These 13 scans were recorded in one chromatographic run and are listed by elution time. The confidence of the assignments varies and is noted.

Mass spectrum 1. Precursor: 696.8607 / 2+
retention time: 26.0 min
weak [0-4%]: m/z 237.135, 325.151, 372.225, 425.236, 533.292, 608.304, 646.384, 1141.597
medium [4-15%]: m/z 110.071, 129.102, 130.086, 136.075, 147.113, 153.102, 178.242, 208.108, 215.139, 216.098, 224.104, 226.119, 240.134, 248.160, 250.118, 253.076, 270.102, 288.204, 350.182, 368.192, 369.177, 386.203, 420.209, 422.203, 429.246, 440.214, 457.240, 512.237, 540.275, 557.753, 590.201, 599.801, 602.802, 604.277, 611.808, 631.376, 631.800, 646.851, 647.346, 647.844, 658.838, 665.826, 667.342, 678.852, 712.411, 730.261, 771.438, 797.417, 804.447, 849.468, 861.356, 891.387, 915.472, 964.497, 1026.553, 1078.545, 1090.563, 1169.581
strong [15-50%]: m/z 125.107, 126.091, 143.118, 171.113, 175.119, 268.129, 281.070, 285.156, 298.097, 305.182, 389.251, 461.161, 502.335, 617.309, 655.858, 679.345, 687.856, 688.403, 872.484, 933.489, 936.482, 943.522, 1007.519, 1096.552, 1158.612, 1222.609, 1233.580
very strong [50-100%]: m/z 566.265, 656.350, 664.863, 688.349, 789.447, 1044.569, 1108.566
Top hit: (ac)-KNTAM(ox)TGEITLR (90%)
Calculated mass: 1391.7079 Da
Assignments: 664.863 precursor-CH4SO²⁺, 688.349 precursor-NH3²⁺, 789.447 y7, 1044.569 y10-CH4SO, 1108.566 y10, 872.484 y8-CH4SO, 1158.612 y11-CH4SO, 943.522 y9-CH4SO, 171.113 b1, 687.856 precursor-H2O²⁺, 1222.609 y11, 936.482 y8, 1007.519 y9, 688.403 y6, 175.119 y1, 285.156 b2, 143.118 a1, 268.129 b2-NH3, 389.251 y3, 502.335 y4, 386.203 b3, 457.240 b4, 611.808 y11²⁺, 369.177 b3-NH3, 540.275 b5-CH4SO, 288.204 y2, 368.192 b3-H2O, 429.246 a4, 771.438 y7-H2O, 1090.563 y10-H2O, 631.376 y5, 604.277 b5, 891.387 b8, 602.802 y11-H2O²⁺, 440.214 b4-NH3, 372.225 y3-NH3

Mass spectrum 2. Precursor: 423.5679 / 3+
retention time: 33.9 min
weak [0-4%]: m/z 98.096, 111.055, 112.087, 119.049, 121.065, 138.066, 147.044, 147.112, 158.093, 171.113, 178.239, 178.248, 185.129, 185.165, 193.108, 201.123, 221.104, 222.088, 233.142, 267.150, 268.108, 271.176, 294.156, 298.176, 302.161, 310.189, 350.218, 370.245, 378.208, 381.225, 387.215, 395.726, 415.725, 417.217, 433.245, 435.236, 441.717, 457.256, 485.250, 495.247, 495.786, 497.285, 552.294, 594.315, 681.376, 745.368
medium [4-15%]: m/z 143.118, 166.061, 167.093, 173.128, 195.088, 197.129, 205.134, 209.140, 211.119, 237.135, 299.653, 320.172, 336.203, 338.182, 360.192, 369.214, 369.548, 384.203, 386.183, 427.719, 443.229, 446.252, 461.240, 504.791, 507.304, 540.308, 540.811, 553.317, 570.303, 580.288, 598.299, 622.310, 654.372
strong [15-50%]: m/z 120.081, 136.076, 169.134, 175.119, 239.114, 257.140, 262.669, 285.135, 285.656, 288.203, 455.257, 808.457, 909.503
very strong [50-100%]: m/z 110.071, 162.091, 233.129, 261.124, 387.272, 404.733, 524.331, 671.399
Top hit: (+26)-YAVTHFHVLR (90%)
Calculated mass: 1267.6826 Da
Assignments: 671.399 y5, 524.331 y4, 233.129 a2, 110.071 Imm-H, 261.124 b2, 162.091 a1, 404.733 y6²⁺, 387.272 y3, 136.076 Imm-Y, 455.257 y7²⁺, 175.119 y1, 262.669 y4²⁺, 120.081 Imm-F, 239.114 int. TH, 808.457 y6, 288.203 y2, 285.135 int. HF, 909.503 y7, 257.140 int. HF-CO, 360.192 b3, 504.791 y8²⁺, 461.240 b4, 237.135 int. HV, 336.203 y5²⁺, 443.229 b4-H2O, 211.119 int. TH-CO, 338.182 int. VTH, 386.183 int. THF, 209.140 int. HV-CO, 598.299 b5, 299.653 b5²⁺, 507.304 y4-NH3, 384.203 int. FHV, 320.172 int. VTH-H2O, 446.252 y7-H2O²⁺, 540.811 y9²⁺ M+1, 570.303 a5, 173.128 int. VT-CO, 580.288 b5-H2O, 540.308 y9²⁺, 143.118 int. AV-CO, 654.372 y5-NH3, 221.104 int. TH-H2O, 745.368 b6, 271.176 y2-NH3, 201.123 int. VT, 495.786 y8-H2O²⁺, 158.093 y1-NH3, 441.717 b7²⁺, 370.245 y3-NH3, 171.113 int. AV, 433.245 a4, 112.087 Imm-R-NH3, 485.250 int. VTHF, 497.285 int. FHVL, 350.218 int. HVL

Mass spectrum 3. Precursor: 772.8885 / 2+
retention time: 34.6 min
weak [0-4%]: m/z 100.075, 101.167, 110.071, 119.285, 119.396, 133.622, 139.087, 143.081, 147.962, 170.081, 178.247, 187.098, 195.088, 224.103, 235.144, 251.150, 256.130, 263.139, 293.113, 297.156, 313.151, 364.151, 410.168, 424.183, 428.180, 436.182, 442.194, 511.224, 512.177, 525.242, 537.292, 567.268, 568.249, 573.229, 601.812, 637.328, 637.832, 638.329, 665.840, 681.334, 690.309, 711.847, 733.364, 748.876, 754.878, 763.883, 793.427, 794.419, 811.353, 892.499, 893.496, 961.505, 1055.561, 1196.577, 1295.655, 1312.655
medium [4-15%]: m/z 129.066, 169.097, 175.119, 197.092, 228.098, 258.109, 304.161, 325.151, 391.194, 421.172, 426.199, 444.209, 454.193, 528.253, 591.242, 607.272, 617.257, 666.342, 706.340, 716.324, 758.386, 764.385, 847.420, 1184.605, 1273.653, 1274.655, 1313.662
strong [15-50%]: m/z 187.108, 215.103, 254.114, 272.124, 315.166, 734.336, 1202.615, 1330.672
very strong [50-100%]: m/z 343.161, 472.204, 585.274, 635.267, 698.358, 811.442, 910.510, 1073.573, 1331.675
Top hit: (+26)-STGAEYVILGHSER (90%)
Calculated mass: 1543.7631 Da
Assignments: 811.442 y7, 585.274 y5, 472.204 b5, 910.510 y8, 698.358 y6, 1073.573 y9, 635.267 b6, 343.161 b4, 1331.675 y12 M+1, 272.124 b3, 1330.672 y12, 1202.615 y10, 187.108 a2, 215.103 b2, 734.336 b7, 254.114 b3-H2O, 315.166 a4, 454.193 b5-H2O, 391.194 y3, 528.253 y4, 175.119 y1, 197.092 b2-H2O, 1274.655 y11 M+1, 1273.653 y11, 444.209 a5, 607.272 a6, 847.420 b8, 258.109 int. GAE, 617.257 b6-H2O, 764.385 precursor-H2O²⁺ M+1, 421.172 int. GAEY, 716.324 b7-H2O, 706.340 a7, 666.342 y12²⁺ M+1, 304.161 y2, 1184.605 y10-H2O, 129.066 int. GA, 325.151 b4-H2O, 794.419 y7-NH3, 364.151 int. AEY, 568.249 y5-NH3, 665.840 y12²⁺, 763.883 precursor-H2O²⁺, 511.224 y4-NH3, 293.113 int. EY, 638.329 y11²⁺ M+2, 235.144 int. YV-CO, 263.139 int. YV, 537.292 y9²⁺, 1312.655 y12-H2O, 637.832 y11²⁺ M+1, 195.088 int. GH, 110.071 Imm-H, 893.496 y8-H2O M+1, 892.499 y8-H2O, 1055.561 y9-H2O, 601.812 y10²⁺, 567.268 y5-H2O, 681.334 y6-NH3, 793.427 y7-H2O, 637.328 y11²⁺

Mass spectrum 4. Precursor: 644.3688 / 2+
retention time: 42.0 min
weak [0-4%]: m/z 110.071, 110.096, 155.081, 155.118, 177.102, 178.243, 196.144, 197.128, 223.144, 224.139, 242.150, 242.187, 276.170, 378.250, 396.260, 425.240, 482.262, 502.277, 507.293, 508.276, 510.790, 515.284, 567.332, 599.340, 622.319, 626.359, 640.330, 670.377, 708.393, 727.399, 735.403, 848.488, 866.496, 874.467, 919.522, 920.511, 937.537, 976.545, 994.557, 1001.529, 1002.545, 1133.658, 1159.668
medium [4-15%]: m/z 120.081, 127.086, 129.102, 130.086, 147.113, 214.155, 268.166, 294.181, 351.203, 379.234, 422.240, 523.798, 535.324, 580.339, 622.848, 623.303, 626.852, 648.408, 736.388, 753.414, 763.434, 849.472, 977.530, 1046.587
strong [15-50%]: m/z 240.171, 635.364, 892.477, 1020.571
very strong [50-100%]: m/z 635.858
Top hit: (+26)-QLKEDILAGFK (55%); else something unlisted (45%)
Assignments: 635.858 precursor-NH3²⁺, 635.364 precursor-H2O²⁺, 1020.571 y9, 892.477 y8, 240.171 a2, 147.113 y1, 129.102 y1-H2O, 351.203 y3, 422.240 y4, 736.388 b6-NH3, 120.081 Imm-F, 623.303 b5-NH3, 763.434 y7, 268.166 b2, 294.181 y2, 648.408 y6, 535.324 y5, 849.472 b7-NH3, 127.086 a1, 130.086 y1-NH3, 977.530 b9-NH3, 379.234 b3-NH3, 753.414 b6, 874.467 y8-H2O, 508.276 b4-NH3, 510.790 y9²⁺, 920.511 b8-NH3, 640.330 b5, 622.319 b5-H2O, 994.557 b9, 396.260 b3, 976.545 b9-H2O, 866.496 b7, 242.150 int. LAG, 919.522 b8-H2O, 735.403 b6-H2O, 567.332 y10²⁺, 378.250 b3-H2O, 848.488 b7-H2O, 242.187 int. LK, 502.277 y9-NH3²⁺, 1133.658 y10, 276.170 y2-H2O, 425.240 b7-NH3²⁺, 507.293 b4-H2O, 155.081 b1, 937.537 b8

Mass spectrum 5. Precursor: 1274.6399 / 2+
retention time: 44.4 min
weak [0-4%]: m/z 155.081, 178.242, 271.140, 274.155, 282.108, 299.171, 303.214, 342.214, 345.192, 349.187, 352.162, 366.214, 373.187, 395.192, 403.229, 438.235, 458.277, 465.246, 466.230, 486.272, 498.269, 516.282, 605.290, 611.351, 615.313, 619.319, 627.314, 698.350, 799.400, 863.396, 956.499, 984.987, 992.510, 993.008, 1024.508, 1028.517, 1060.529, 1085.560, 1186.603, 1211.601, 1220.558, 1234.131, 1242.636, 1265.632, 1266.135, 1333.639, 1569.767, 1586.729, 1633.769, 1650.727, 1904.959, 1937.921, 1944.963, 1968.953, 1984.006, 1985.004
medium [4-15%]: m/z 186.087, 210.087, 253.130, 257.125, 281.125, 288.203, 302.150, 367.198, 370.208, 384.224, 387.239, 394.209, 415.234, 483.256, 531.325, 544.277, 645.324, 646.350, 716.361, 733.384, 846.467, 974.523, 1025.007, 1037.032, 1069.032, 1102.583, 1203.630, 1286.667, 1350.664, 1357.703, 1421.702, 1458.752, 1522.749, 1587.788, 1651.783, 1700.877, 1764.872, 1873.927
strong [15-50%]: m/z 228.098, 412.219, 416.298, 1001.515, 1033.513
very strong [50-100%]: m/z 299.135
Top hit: (ac)-ANAIAPGFIETAM(ox)TQQLSDDIRK (80%); else something unlisted (20%)
Assignments: 299.135 b3, 412.219 b4, 228.098 b2, 1033.513 y18²⁺, 416.298 y3, 1001.515 y18-CH4SO²⁺, 281.125 b3-H2O, 302.150 int. PGF, 733.384 y6, 531.325 y4, 483.256 b5, 1203.630 y10, 544.277 int. PGFIE, 1587.788 y14-CH4SO, 1651.783 y14, 1522.749 y13, 394.209 b4-H2O, 1069.032 y19²⁺, 1458.752 y13-CH4SO, 257.125 int. QQ, 415.234 int. PGFI, 1286.667 y11-CH4SO, 846.467 y7, 1357.703 y12-CH4SO, 974.523 y8, 384.224 a4, 1421.702 y12, 1102.583 y9, 210.087 b2-H2O, 1764.872 y15, 1350.664 y11, 370.208 int. QQL, 1700.877 y15-CH4SO, 645.324 int. PGFIET, 716.361 y6-NH3, 1025.007 y18-NH3²⁺, 1037.032 y19-CH4SO²⁺, 186.087 int. NA, 646.350 y5, 373.187 int. APGF, 1266.135 precursor-NH3²⁺, 395.192 b4-NH3, 1242.636 precursor-CH4SO²⁺, 465.246 b5-H2O, 303.214 y2, 155.081 int. PG, 466.230 b5-NH3, 1024.508 y18-H2O²⁺, 271.140 a3, 1060.529 y19-NH3²⁺, 299.171 int. NAI, 1904.959 y17-CH4SO, 1333.639 y11-NH3, 1968.953 y17, 282.108 b3-NH3, 619.319 b7-H2O, 1633.769 y14-H2O, 1186.603 y10-NH3, 984.987 y17²⁺, 1085.560 y9-NH3, 1265.632 precursor-H2O²⁺

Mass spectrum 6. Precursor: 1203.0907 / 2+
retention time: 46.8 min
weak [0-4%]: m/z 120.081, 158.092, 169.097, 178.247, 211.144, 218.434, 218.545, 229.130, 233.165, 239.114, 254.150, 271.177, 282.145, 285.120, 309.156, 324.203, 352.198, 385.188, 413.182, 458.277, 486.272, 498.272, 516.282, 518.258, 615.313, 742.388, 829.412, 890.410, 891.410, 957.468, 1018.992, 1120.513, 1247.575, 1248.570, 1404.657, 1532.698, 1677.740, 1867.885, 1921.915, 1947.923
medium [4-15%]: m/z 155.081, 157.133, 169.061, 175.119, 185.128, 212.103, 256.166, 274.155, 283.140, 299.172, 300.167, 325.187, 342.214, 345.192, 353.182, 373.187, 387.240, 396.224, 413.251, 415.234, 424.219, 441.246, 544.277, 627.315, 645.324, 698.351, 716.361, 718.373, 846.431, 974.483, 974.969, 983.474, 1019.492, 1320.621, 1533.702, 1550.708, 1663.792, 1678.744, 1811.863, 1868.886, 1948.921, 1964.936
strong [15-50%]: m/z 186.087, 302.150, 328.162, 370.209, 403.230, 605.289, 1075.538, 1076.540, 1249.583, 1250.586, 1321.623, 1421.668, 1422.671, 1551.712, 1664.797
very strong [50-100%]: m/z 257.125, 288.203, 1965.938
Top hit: ANAIAPGFIDTAM(cam)TQQLSDDIR (65%); else ANAIAPGFID(cam)TAMTQQLSDDIR (10%); else something unlisted (25%)
Assignments (top candidate): 257.125 b3, 288.203 y2, 186.087 b2, 302.150 int. PGF, 370.209 b4, 1076.540 y9 M+1, 1075.538 y9, 605.289 y5, 403.230 y3, 1550.708 y13, 1964.936 y17, 342.214 a4, 155.081 int. PG, 718.373 y6, 974.483 y8, 415.234 int. PGFI, 175.119 y1, 353.182 b4-NH3, 846.431 y7, 441.246 b5, 299.172 int. NAI, 1663.792 y14, 413.251 a5, 373.187 int. APGF, 185.128 int. AI, 1948.921 y17-NH3 M+1, 256.166 int. AIA, 169.061 b2-NH3, 424.219 b5-NH3, 157.133 int. AI-CO, 120.081 Imm-F, 518.258 y4, 1947.923 y17-NH3, 158.092 a2, 271.177 y2-NH3, 829.412 y7-NH3, 957.468 y8-NH3, 742.388 b8, 1532.698 y13-H2O, 239.114 b3-H2O, 229.130 a3, 169.097 int. AP, 1867.885 y16, 352.198 b4-H2O

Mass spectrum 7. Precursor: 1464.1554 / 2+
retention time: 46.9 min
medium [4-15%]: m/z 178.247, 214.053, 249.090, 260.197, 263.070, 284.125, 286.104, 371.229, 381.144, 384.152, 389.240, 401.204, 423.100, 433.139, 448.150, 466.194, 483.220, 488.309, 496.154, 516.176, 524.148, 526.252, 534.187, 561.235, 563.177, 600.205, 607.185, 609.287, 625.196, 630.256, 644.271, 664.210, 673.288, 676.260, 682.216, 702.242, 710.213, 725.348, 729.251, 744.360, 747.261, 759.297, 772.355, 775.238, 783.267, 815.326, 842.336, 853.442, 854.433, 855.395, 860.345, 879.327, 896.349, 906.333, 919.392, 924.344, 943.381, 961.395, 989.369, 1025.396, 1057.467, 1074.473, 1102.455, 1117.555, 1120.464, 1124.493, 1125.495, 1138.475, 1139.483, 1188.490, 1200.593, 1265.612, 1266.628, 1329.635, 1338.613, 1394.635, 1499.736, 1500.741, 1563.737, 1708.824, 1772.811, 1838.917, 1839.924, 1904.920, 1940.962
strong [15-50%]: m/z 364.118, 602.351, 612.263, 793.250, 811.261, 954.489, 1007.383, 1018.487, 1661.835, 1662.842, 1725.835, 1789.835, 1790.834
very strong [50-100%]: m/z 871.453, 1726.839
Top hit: TM(ox)DC(cam)TGEITLPEGIEM(diox)VMPGDNVEIK (60%); else TM(ox)DC(cam)TGEITLPEGIEMVM(diox)PGDNVEIK (25%); else something unlisted (15%)
Assignments (top candidate): 871.453 y8, 1790.834 y16 M+1, 364.118 b3, 1789.835 y16, 811.261 b7, 602.351 y5, 612.263 int. PGDNVE, 793.250 b7-H2O, 1007.383 b9-H2O, 524.148 b4, 249.090 b2, 483.220 int. PGDNV, 906.333 b8-H2O, 860.345 b8-CH4SO, 448.150 int. C(cam)TGE, 924.344 b8, 1025.396 b9, 371.229 y3-H2O, 1120.464 b10-H2O, 747.261 b7-CH4SO, 389.240 y3, 625.196 b5, 607.185 b5-H2O, 526.252 int. PEGIE, 260.197 y2, 783.267 a7, 854.433 y8-NH3, 664.210 b6-H2O, 401.204 int. TGEI, 853.442 y8-H2O, 1563.737 y14, 682.216 b6, 1139.483 b10 M+1, 496.154 a4, 423.100 int. M(ox)DC(cam), 1138.475 b10, 384.152 int. PGDN, 961.395 b9-CH4SO, 896.349 a8, 488.309 y4, 1772.811 y16-NH3, 284.125 int. PEG, 1074.473 b10-CH4SO

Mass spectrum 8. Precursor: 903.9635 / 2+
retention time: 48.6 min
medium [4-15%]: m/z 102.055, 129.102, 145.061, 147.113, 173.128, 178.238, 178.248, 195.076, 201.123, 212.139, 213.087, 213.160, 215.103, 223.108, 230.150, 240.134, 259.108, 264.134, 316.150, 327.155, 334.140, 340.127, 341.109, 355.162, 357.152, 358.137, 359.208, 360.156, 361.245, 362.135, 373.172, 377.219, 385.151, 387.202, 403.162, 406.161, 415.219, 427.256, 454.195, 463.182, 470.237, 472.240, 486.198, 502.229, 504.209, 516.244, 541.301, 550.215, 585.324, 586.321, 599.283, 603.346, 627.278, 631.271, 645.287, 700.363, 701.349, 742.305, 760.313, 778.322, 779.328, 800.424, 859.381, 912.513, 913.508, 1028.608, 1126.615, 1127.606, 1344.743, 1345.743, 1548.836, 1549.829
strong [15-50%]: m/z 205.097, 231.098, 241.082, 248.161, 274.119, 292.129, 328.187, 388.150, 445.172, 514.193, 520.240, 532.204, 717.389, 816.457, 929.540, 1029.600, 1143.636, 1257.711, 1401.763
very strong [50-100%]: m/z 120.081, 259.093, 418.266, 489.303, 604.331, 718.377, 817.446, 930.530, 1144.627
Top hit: EEFGSIDVLVNN(deam)AGITK (80%); else EEFGSIDVLVN(deam)NAGITK (15%)
Assignments (top candidate): 1144.627 y11, 489.303 y5, 930.530 y9, 259.093 b2, 718.377 y7, 120.081 Imm-F, 817.446 y8, 418.266 y4, 604.331 y6, 248.161 y2, 231.098 a2, 1029.600 y10, 388.150 b3-H2O, 274.119 int. FGS-H2O, 532.204 b5-H2O, 241.082 b2-H2O, 1257.711 y12, 292.129 int. FGS, 1401.763 y14, 445.172 b4-H2O, 328.187 int. IDV, 205.097 int. FG, 1345.743 y13 M+1, 1344.743 y13, 373.172 int. GSID, 316.150 int. SID, 701.349 y7-NH3, 550.215 b5, 230.150 y2-H2O, 859.381 b8-H2O, 147.113 y1, 645.287 b6-H2O, 760.313 b7-H2O, 102.055 a1, 1127.606 y11-NH3, 215.103 int. DV, 700.363 y7-H2O, 361.245 y3, 913.508 y9-NH3, 427.256 int. DVLV, 129.102 y1-H2O, 406.161 b3, 800.424 y8-NH3, 1549.829 y15 M+1, 358.137 int. NN(deam)AG, 173.128 int. SI-CO, 145.061 int. GS, 586.321 y6-H2O, 201.123 int. SI, 912.513 y9-H2O, 213.160 int. VL, 334.140 int. EFG, 463.182 b4, 1126.615 y11-H2O, 778.322 b7, 415.219 int. SIDV, 1548.836 y15

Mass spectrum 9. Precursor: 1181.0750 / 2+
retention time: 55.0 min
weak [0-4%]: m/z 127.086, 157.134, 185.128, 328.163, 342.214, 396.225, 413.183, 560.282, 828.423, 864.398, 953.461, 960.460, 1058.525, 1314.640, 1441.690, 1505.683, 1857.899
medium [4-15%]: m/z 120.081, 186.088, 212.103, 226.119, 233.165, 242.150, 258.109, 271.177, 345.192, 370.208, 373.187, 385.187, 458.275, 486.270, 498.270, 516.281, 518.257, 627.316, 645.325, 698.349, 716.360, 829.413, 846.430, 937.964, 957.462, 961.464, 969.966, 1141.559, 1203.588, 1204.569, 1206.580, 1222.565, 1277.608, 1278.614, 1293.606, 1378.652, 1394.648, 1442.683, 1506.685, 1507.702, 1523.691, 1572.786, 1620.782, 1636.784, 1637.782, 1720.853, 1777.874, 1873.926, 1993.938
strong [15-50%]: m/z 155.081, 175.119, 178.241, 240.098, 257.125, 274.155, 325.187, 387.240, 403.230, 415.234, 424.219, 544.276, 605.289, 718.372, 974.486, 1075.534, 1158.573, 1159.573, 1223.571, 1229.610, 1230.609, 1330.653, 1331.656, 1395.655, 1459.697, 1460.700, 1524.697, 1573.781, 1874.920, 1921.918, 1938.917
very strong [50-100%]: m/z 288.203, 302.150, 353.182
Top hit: unidentified

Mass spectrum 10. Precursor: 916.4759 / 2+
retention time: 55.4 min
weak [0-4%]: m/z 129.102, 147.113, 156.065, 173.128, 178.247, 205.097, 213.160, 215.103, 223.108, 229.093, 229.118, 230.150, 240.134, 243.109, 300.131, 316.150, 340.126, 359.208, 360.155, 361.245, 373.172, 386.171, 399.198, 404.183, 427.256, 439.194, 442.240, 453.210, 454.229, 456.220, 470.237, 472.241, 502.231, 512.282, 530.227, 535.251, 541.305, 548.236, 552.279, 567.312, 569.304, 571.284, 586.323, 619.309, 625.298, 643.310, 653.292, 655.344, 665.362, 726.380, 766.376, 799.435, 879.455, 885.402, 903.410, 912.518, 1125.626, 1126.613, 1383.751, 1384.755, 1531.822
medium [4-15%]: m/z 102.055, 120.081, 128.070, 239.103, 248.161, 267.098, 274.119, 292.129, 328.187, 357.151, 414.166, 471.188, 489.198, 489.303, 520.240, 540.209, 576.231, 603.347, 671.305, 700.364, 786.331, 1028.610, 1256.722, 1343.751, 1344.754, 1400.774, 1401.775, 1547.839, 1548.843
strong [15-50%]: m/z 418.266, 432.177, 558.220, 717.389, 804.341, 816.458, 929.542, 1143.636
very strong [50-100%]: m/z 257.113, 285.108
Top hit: (+26)-EEFGSIDVLVNNAGITK (90%)
Calculated mass: 1830.9363 Da
Assignments: 285.108 b2, 257.113 a2, 558.220 b5-H2O, 717.389 y7, 1143.636 y11, 929.542 y9, 816.458 y8, 432.177 b3, 804.341 b7, 418.266 y4, 120.081 Imm-F, 489.198 b4, 248.161 y2, 1028.610 y10, 576.231 b5, 1401.775 y14 M+1, 603.347 y6, 1400.774 y14, 1256.722 y12, 489.303 y5, 128.070 a1, 671.305 b6-H2O, 414.166 b3-H2O, 1548.843 y15 M+1, 1344.754 y13 M+1, 328.187 int. IDV, 1547.839 y15, 1343.751 y13, 471.188 b4-H2O, 102.055 Imm-E, 292.129 int. FGS, 786.331 b7-H2O, 700.364 y7-NH3, 274.119 int. FGS-H2O, 357.151 int. NNAG, 267.098 b2-H2O, 1126.613 y11-NH3, 903.410 b8, 548.236 a5, 373.172 int. GSID, 361.245 y3, 586.323 y6-NH3, 147.113 y1, 912.518 y9-NH3, 799.435 y8-NH3, 230.150 y2-H2O, 427.256 int. DVLV, 205.097 int. FG, 404.183 a3, 300.131 int. NNA, 1384.755 y14-NH3 M+1, 129.102 y1-H2O, 316.150 int. SID, 229.093 int. NN, 1383.751 y14-NH3, 215.103 int. DV, 1125.626 y11-H2O, 243.109 int. NAG, 399.198 int. VNNA, 229.118 int. ID, 156.065 b1, 213.160 int. VL, 885.402 b8-H2O

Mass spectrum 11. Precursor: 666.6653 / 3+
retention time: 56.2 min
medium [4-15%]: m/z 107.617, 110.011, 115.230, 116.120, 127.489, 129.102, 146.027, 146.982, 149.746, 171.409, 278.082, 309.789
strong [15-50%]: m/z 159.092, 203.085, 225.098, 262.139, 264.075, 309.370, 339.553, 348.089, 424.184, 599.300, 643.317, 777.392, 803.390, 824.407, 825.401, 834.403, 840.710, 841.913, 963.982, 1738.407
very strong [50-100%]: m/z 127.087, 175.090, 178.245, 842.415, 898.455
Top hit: no peptide assigned

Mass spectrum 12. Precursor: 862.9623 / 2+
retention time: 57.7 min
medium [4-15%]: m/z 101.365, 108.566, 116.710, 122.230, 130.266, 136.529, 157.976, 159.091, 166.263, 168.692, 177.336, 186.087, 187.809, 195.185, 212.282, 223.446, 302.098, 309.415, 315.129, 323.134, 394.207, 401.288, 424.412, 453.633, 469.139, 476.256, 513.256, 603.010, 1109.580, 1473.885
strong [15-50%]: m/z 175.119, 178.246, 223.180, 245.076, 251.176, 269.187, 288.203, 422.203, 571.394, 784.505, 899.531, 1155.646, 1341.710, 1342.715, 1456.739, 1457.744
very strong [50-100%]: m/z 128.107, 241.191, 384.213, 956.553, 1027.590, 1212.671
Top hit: (ac)-LLDEGQAGDNVGLLLR (75%); else something unlisted (25%)
Assignments: 956.553 y9, 1027.590 y10, 128.107 a1, 1212.671 y12, 241.191 a2, 384.213 b3, 784.505 y7, 1457.744 y14 M+1, 1456.739 y14, 571.394 y5, 1155.646 y11, 175.119 y1, 251.176 b2-H2O, 245.076 int. DE, 1342.715 y13 M+1, 269.187 b2, 288.203 y2, 899.531 y8, 1341.710 y13, 401.288 y3, 513.256 b4, 302.098 int. DEG, 315.129 int. EGQ, 186.087 int. GQ

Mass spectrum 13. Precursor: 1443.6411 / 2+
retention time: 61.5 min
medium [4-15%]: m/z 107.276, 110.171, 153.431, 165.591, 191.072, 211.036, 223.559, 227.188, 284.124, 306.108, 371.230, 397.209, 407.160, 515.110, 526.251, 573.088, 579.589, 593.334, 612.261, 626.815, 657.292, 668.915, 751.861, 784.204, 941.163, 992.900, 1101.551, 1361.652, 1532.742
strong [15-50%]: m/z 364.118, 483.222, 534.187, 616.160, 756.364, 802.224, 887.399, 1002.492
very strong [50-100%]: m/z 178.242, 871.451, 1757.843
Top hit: TM(ox)DC(triox)TGEITLPEGIEMVMPGDNVEIK (40%); else something unlisted (60%)
Assignments: 871.451 y8, 1757.843 y16, 1002.492 y9, 616.160 b5, 364.118 b3, 802.224 b7, 483.222 int. PGDNV, 1361.652 y12, 1101.551 y10, 612.261 int. PGDNVE, 784.204 b7-H2O, 397.209 int. LPEG, 657.292 int. PEGIEM, 526.251 int. PEGIE, 371.230 y3-H2O, 515.110 b4, 284.124 int. PEG

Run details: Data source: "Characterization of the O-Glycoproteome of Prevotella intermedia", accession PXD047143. The analysed material came from Prevotella intermedia ATCC 25611 = DSM 20706. Experimental condition: strain: ATCC 25611. The protease used was trypsin. The mass spectrometer used was Orbitrap Fusion Lumos, with HCD as the fragmentation method.